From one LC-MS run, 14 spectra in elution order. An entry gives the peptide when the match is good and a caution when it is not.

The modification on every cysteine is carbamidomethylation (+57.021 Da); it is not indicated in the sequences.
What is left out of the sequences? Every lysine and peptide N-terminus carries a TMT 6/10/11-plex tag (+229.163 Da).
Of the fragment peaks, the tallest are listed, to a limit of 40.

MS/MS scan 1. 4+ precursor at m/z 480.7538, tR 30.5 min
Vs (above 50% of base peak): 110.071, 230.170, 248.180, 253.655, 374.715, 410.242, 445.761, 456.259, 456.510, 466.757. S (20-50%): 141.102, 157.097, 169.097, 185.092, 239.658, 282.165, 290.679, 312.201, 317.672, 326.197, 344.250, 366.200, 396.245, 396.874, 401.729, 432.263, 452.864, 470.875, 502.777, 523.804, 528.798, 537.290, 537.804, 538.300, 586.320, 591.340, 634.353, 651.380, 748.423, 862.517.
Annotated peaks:
y7-H2O^2+ 374.715
b7^2+ 445.761
H immonium 110.071
whole tag 230.170
precursor-H3PO4^4+ isotope 456.510
b6^2+ 410.242
y9-H3PO4^2+ 466.757
b2-NH3^2+ 253.655
precursor-H3PO4^4+ 456.259
AP internal 169.097
b9-H3PO4^2+ 528.798
b4^2+ 326.197
b3-NH3^2+ 282.165
b3^2+ 290.679
AP-CO internal 141.102
y7-H2O 748.423
y12-H3PO4^2+ 586.320
b6-NH3^2+ 401.729
Match: RHGAPAAPS(ph)PPPRGSR
Confidence in the match: likely
Other possibilities: RHGAPAAPSPPPRGS(ph)R (long shot)
Localization is not certain.
Taxon: Homo sapiens | Observed mass: 1918.986 Da

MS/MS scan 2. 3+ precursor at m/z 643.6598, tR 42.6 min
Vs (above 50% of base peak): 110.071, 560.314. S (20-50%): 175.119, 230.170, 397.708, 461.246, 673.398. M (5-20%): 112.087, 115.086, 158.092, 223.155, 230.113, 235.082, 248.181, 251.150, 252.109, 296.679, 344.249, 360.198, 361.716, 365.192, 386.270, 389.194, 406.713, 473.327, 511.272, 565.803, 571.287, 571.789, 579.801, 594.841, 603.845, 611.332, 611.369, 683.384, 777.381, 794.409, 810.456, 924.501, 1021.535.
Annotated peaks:
H immonium 110.071
y5 560.314
b5-H3PO4^2+ 397.708
y6 673.398
whole tag 230.170
y1 175.119
y4 461.246
b7-H3PO4^2+ 511.272
b7-H3PO4 1021.535
b1 386.270
y1-NH3 158.092
y7 810.456
b5-H3PO4 794.409
b8-H3PO4^2+ 579.801
y8 924.501
TQ internal 230.113
INH internal 365.192
HL internal 251.150
b3-H3PO4^2+ 296.679
HL-CO internal 223.155
NH internal 252.109
y3 360.198
R-NH3 immonium 112.087
Match: RHS(ph)SDINHLVTQGR
Confidence in the match: very likely
Other possibilities: RHSS(ph)DINHLVTQGR (long shot)
Localization is not certain.
Molecular formula: C74[13C]4H131N27[15N]O27P | Monoisotopic mass: 1927.9581 Da | Taxon: Homo sapiens | Observed mass: 1927.958 Da

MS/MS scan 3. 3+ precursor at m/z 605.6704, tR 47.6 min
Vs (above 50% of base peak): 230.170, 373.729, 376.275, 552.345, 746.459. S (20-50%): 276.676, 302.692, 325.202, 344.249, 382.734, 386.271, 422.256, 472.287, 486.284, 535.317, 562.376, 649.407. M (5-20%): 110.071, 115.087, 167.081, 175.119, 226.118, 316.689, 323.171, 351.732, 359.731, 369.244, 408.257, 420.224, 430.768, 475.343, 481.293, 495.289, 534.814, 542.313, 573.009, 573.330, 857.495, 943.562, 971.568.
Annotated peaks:
y5 746.459
b3-H3PO4 552.345
whole tag 230.170
y5^2+ 373.729
y1 376.275
b3-H3PO4^2+ 276.676
y4 649.407
b1 386.271
y3 562.376
b6-H3PO4^2+ 422.256
y7^2+ 486.284
y7 971.568
y8^2+ 534.814
y2 475.343
precursor-H3PO4^3+ 573.009
PQ internal 226.118
y6-NH3 857.495
PPQ internal 323.171
PPPQ internal 420.224
Match: RPS(ph)PPPQPSSVK
Confidence in the match: near certain
Molecular formula: C72[13C]8H134N19[15N]2O24P | Monoisotopic mass: 1813.9857 Da | Taxon: Homo sapiens | Observed mass: 1813.989 Da

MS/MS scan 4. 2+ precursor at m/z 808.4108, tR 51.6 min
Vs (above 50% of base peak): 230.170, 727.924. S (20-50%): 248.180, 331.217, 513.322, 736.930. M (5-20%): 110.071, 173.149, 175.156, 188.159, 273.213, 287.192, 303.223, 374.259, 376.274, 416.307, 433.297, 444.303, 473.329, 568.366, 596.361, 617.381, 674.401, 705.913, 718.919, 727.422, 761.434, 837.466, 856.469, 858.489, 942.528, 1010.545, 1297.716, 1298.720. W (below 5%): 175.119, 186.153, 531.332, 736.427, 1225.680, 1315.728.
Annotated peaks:
whole tag 230.170
b1 331.217
b3-H3PO4 513.322
y5 674.401
y4 617.381
y7 858.489
y1 376.274
a1 303.223
b2 444.303
y2 433.297
y6 761.434
a2 416.307
Match: TLS(ph)M(ox)PSGPSGK
Confidence in the match: near certain
Molecular formula: C60[13C]8H117N14[15N]2O24PS | Monoisotopic mass: 1614.8094 Da | Taxon: Homo sapiens | Observed mass: 1614.807 Da

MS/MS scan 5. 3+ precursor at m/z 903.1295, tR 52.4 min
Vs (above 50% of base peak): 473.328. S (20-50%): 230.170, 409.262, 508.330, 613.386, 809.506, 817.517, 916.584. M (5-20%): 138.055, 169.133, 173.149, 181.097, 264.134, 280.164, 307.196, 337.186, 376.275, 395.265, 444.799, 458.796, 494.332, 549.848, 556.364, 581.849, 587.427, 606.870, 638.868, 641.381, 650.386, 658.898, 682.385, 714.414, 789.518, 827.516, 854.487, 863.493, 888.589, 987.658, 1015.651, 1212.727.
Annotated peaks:
y2 473.328
whole tag 230.170
y4-H3PO4 613.386
b3^2+ 409.262
b5^2+ 508.330
b3 817.517
y6-H3PO4 809.506
b4 916.584
y1 376.275
b5 1015.651
b4^2+ 458.796
y3-H3PO4 556.364
b1 587.427
b6^2+ 581.849
a4 888.589
y4-H3PO4^2+ 307.196
a5 987.658
b8^2+ 682.385
b7-CH4SO 1212.727
a3 789.518
b7^2+ 638.868
Match: KTEVVM(ox)NSQQT(ph)PVGT(ph)PK
Confidence in the match: near certain
Molecular formula: C102[13C]12H196N25[15N]3O40P2S | Monoisotopic mass: 2706.3673 Da | Taxon: Homo sapiens | Observed mass: 2706.367 Da

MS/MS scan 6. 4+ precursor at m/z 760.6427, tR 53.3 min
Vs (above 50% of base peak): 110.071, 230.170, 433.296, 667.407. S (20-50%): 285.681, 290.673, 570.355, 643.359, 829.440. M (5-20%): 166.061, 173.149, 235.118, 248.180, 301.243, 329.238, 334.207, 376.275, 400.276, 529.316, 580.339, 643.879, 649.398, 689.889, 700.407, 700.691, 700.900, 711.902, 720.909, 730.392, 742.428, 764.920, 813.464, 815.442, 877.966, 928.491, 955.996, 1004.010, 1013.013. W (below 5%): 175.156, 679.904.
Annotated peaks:
y4 667.407
H immonium 110.071
y2 433.296
whole tag 230.170
b11^2+ 829.440
y3^2+ 285.681
y3 570.355
b4 643.359
y1 376.275
b7 928.491
b1 329.238
PH internal 235.118
b10^2+ 764.920
y4^2+ 334.207
b15-H3PO4^2+ 1013.013
a1 301.243
b3 529.316
b5 742.428
y4-H2O 649.398
b12^2+ 877.966
b14-H3PO4^2+ 955.996
b2 400.276
KNEE internal 730.392
b6 813.464
Match: VAENVADKNEEPSS(ph)NHIPHGK
Confidence in the match: toss-up
Other possibilities: VAENVADKNEEPS(ph)SNHIPHGK (long shot)
Localization is not certain.
Taxon: Homo sapiens | Observed mass: 3038.542 Da

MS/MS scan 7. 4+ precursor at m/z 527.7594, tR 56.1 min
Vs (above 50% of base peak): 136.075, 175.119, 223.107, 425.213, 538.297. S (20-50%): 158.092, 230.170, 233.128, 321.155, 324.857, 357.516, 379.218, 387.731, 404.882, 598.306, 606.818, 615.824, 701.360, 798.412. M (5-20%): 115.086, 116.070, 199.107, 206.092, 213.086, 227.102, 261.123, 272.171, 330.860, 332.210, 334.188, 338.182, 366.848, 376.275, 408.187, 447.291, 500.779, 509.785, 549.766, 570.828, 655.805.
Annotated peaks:
Y immonium 136.075
y4 538.297
y1 175.119
y3 425.213
b4-H3PO4^2+ 387.731
b8-H3PO4^2+ 606.818
y5 701.360
PY-CO internal 233.128
y6 798.412
whole tag 230.170
y1-NH3 158.092
y2-NH3 321.155
PD internal 213.086
PE internal 227.102
PY internal 261.123
b6^3+ 366.848
b8^2+ 655.805
y2 338.182
y3-NH3 408.187
b6-H3PO4^2+ 500.779
PE-CO internal 199.107
b6^2+ 549.766
Match: RYRS(ph)PEPDPYLSYR
Confidence in the match: near certain
Molecular formula: C89[13C]4H140N24[15N]O29P | Monoisotopic mass: 2107.0091 Da | Taxon: Homo sapiens | Observed mass: 2107.008 Da

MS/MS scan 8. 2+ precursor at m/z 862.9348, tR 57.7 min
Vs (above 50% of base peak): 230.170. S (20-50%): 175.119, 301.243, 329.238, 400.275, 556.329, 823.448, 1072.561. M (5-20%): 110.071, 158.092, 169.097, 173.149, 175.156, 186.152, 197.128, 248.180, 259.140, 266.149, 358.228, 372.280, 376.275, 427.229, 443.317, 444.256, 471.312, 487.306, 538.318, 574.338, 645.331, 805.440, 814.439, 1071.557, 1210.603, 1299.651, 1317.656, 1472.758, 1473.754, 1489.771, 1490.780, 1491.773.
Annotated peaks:
whole tag 230.170
b1 329.238
a1 301.243
b4-H3PO4 556.329
b2 400.275
y1 175.119
y10 1071.557
y4 444.256
y4-NH3 427.229
b3 487.306
y2-NH3 259.140
a2 372.280
y1-NH3 158.092
y6 645.331
Match: VASS(ph)PVMVSNPATR
Confidence in the match: near certain
Molecular formula: C67[13C]4H123N19[15N]O25PS | Monoisotopic mass: 1723.8531 Da | Taxon: Homo sapiens | Observed mass: 1723.855 Da

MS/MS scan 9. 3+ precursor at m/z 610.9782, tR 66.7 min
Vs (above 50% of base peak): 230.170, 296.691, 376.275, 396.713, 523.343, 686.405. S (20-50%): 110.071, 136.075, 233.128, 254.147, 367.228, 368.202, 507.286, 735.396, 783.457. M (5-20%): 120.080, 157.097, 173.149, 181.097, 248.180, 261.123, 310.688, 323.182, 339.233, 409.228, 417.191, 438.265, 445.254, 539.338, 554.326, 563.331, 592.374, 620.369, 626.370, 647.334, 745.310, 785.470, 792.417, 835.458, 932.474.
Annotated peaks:
y2 523.343
y1 376.275
whole tag 230.170
b6-H3PO4^2+ 396.713
y3 686.405
PY-CO internal 233.128
b1 367.228
b5-H3PO4^2+ 368.202
b3-H3PO4 507.286
H immonium 110.071
y4 783.457
Y immonium 136.075
b5-H3PO4 735.396
b3-H3PO4^2+ 254.147
b6-H3PO4 792.417
b2 438.265
F immonium 120.080
a1 339.233
PY internal 261.123
b4-H3PO4 620.369
b4-H3PO4^2+ 310.688
b5^2+ 417.191
Match: HAS(ph)LDGASPYFK
Confidence in the match: near certain
Molecular formula: C75[13C]8H126N17[15N]2O25P | Monoisotopic mass: 1829.9119 Da | Taxon: Homo sapiens | Observed mass: 1829.913 Da

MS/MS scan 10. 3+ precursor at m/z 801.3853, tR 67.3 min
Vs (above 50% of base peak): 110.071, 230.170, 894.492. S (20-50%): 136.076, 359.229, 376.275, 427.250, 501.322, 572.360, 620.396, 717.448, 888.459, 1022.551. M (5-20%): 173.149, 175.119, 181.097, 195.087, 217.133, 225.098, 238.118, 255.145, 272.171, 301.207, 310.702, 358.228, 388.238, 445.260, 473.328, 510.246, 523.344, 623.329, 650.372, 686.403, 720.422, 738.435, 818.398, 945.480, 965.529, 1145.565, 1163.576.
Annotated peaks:
H immonium 110.071
whole tag 230.170
y8 894.492
b2-H3PO4 427.250
y10 1022.551
Y immonium 136.076
y2 272.171
PFAGH internal 510.246
b1 358.228
b8-H3PO4 1145.565
HG internal 195.087
PFAGHL internal 623.329
y9 965.529
y2-NH3 255.145
y1 175.119
b5-H2O 818.398
y6 650.372
b5-H3PO4 738.435
Match: QS(ph)PLTYEDHGAPFAGHLPR
Confidence in the match: likely
Other possibilities: QSPLT(ph)YEDHGAPFAGHLPR (long shot)
Localization is not certain.
Taxon: Homo sapiens | Observed mass: 2401.134 Da

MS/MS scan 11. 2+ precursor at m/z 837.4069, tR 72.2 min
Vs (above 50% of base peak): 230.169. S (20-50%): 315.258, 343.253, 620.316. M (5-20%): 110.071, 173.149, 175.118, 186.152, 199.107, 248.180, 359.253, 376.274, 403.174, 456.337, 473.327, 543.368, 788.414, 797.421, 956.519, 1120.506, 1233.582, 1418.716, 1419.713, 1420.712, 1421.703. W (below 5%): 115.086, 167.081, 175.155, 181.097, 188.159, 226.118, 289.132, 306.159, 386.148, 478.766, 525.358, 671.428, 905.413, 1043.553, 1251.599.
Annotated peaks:
whole tag 230.169
y5 620.316
b1 343.253
a1 315.258
y1 175.118
b2 456.337
precursor-H3PO4^2+ 788.414
y11-H3PO4 1233.582
b7-H3PO4 956.519
b3 543.368
y10-H3PO4 1120.506
y3-NH3 403.174
b8-H3PO4 1043.553
y2-NH3 289.132
y8-H3PO4 905.413
b4 671.428
b3-H2O 525.358
y2 306.159
Match: ILSQS(ph)TDSLNMR
Confidence in the match: likely
Other possibilities: ILSQST(ph)DSLNMR (long shot)
Localization is not certain.
Taxon: Homo sapiens | Observed mass: 1672.799 Da

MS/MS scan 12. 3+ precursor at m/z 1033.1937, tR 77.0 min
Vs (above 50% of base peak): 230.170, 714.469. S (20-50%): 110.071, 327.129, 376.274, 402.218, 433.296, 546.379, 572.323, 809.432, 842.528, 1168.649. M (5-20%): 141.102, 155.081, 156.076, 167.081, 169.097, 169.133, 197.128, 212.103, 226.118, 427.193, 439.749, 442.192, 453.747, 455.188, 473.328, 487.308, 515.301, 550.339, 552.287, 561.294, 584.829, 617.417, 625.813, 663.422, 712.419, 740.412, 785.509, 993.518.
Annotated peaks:
y5 714.469
whole tag 230.170
b7-H3PO4 809.432
b4 572.323
y11 1168.649
y2 433.296
b2 402.218
y1 376.274
PGGD internal 327.129
y3 546.379
y7 842.528
PV-CO internal 169.133
b3 515.301
b6 740.412
PA internal 169.097
PGGDGA internal 455.188
a6 712.419
PV internal 197.128
y4 617.417
GP internal 155.081
PGG internal 212.103
PA-CO internal 141.102
QP internal 226.118
y11^2+ 584.829
y6 785.509
b9-H3PO4 993.518
PSQE internal 442.192
a3 487.308
Match: GDLGPAS(ph)PSQELGSQPVPGGDGAPALGK
Confidence in the match: near certain
Molecular formula: C125[13C]8H216N33[15N]2O47P | Monoisotopic mass: 3096.5535 Da | Taxon: Homo sapiens | Observed mass: 3096.559 Da

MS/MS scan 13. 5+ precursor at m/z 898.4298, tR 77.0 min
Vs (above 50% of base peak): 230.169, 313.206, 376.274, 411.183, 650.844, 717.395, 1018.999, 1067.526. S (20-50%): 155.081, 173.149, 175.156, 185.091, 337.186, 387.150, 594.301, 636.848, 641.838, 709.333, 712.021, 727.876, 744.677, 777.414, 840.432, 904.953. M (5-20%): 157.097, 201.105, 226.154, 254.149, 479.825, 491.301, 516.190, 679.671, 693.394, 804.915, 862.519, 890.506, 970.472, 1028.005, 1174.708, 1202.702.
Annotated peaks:
whole tag 230.169
y4 717.395
y1 376.274
b1 411.183
y16-H3PO4^2+ 1018.999
y17-H3PO4^2+ 1067.526
b9^2+ 650.844
PSSD internal 387.150
PG internal 155.081
b11^2+ 727.876
y17^3+ 744.677
y14-H3PO4^2+ 904.953
SP internal 185.091
b12^2+ 777.414
b9-H2O^2+ 641.838
y13-H3PO4^2+ 840.432
b8^2+ 594.301
b9-H3PO4 1202.702
y2 491.301
GV internal 157.097
y15-H3PO4^2+ 970.472
PGV internal 254.149
PSSDE internal 516.190
y12-H3PO4^2+ 804.915
Match: T(ph)PPRDLPTIPGVTSPSSDEPPMEASQSHLRNS(ph)PEDK
Confidence in the match: likely
Other possibilities: T(ph)PPRDLPTIPGVTSPSSDEPPMEASQS(ph)HLRNSPEDK (long shot); T(ph)PPRDLPTIPGVTSPSSDEPPMEAS(ph)QSHLRNSPEDK (long shot)
Localization is not certain.
Taxon: Homo sapiens | Observed mass: 4487.113 Da

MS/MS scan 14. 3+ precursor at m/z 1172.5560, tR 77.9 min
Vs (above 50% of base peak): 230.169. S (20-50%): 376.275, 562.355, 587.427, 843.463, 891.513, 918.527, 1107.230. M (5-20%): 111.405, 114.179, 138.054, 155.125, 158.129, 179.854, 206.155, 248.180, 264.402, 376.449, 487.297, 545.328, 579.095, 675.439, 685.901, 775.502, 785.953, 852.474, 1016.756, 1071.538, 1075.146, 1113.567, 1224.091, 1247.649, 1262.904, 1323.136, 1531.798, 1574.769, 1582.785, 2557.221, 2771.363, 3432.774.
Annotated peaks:
whole tag 230.169
y1 376.275
y2 562.355
b11-H3PO4^2+ 843.463
b4 918.527
b1 587.427
y5 891.513
y3 675.439
y9-H3PO4 1247.649
b8-NH3^2+ 685.901
b10-H3PO4^2+ 785.953
y2-NH3 545.328
a3 775.502
Match: KSEDSLLRNS(ph)DEEESAS(ph)ESELWK
Confidence in the match: long shot
Other possibilities: KSEDSLLRNS(ph)DEEES(ph)ASESELWK (long shot); KSEDS(ph)LLRNSDEEESAS(ph)ESELWK (long shot); KSEDS(ph)LLRNSDEEES(ph)ASESELWK (long shot)
Localization is not certain.
Taxon: Homo sapiens | Observed mass: 3514.646 Da

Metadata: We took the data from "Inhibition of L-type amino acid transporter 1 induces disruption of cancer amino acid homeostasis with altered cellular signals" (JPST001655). Sample species: Homo sapiens. Phosphoproteomics of three human biliary tract cancer cell lines treated briefly with the LAT1 inhibitor JPH203 versus untreated controls. Cells were treated for 15 or 30 minutes to find immediate phosphorylation signaling changes. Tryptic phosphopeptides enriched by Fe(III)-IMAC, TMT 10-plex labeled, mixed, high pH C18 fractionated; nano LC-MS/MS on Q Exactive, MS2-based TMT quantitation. Conditions of this sample: material: biliary tract cancer cells; strain: KKU-100; time: 15 min; extract: Fe(III)-IMAC phosphopeptide enrichment. The peptides come from proteins digested with trypsin. Recorded on Q Exactive.